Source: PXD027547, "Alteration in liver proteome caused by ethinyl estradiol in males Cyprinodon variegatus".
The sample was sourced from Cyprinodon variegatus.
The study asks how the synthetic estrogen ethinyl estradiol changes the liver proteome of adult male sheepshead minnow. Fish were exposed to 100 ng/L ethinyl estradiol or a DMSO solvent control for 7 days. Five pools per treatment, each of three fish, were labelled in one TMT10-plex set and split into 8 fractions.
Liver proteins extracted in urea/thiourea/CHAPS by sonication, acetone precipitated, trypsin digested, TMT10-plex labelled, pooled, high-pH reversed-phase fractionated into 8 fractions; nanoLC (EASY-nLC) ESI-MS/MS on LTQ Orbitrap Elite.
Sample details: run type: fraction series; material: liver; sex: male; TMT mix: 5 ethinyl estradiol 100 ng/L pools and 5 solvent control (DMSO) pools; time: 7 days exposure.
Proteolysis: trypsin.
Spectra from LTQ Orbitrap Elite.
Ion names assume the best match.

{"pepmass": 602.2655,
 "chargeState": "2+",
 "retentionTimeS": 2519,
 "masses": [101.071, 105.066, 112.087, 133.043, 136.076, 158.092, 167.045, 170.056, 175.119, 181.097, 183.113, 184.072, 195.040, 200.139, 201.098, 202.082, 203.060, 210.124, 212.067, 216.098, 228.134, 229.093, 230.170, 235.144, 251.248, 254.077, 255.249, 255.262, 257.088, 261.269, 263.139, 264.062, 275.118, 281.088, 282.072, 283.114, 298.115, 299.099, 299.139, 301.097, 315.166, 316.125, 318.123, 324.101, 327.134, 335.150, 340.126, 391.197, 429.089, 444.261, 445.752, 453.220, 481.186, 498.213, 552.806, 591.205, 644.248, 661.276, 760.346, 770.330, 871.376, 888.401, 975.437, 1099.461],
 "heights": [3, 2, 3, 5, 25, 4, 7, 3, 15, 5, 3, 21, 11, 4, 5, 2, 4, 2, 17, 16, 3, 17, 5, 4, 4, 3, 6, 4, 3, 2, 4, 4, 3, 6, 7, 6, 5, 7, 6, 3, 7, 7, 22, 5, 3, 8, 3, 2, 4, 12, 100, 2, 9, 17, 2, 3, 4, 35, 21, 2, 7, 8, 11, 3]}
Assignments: 101.071 [imm. Q], 112.087 [imm. R-NH3], 133.043 [imm. C(cam)], 136.076 [imm. Y], 158.092 [y1-NH3+], 175.119 [y1+], 184.072 [internal NS-H2O], 200.139 [internal QV-CO], 201.098 [a2+], 202.082 [internal NS], 212.067 [b2-NH3+], 216.098 [internal SQ], 228.134 [internal QV], 229.093 [b2+], 235.144 [internal VY-CO], 263.139 [internal VY], 298.115 [b3-H2O+], 299.099 [b3-NH3+], 299.139 [internal YY-CO], 315.166 [internal SQV], 316.125 [b3+], 318.123 [y2-NH3+], 324.101 [internal YC[Carbamidomethyl]], 327.134 [internal YY], 335.150 [y2+], 391.197 [internal QVY], 481.186 [y3-NH3+], 498.213 [y3+], 644.248 [y4-NH3+], 661.276 [y4+], 760.346 [y5+], 871.376 [y6-NH3+], 888.401 [y6+], 975.437 [y7+]
Best hit: NNSQVYYC[Carbamidomethyl]R
Confidence in the match: near certain, 99%
Also possible: n/a
Theoretical neutral mass: 1202.5139 Da; Precursor mass error: +2.2 ppm; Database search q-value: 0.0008; Observed mass: 1202.516 Da; Order taken from the database: none